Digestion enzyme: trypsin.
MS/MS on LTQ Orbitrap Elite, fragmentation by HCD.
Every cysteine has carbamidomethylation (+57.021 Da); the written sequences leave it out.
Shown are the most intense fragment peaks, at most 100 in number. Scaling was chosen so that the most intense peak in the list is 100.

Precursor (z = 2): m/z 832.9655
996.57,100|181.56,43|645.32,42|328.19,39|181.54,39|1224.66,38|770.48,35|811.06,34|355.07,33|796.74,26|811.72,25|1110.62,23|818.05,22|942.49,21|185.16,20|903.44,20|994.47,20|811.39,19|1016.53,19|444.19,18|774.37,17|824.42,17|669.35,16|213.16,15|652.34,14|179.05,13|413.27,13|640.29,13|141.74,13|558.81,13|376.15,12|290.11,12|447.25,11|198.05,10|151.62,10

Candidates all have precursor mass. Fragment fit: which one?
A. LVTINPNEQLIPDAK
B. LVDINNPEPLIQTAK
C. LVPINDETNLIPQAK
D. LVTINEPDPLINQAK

LVDINNPEPLIQTAK, option B.

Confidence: 99%
Fragment assignments:
185.16	a2+
213.16	b2+
328.19	b3+
447.25	y4+
652.34	b6-NH3+
669.35	b6+
770.48	y7+
996.57	y9+
1110.62	y10+
1224.66	y11+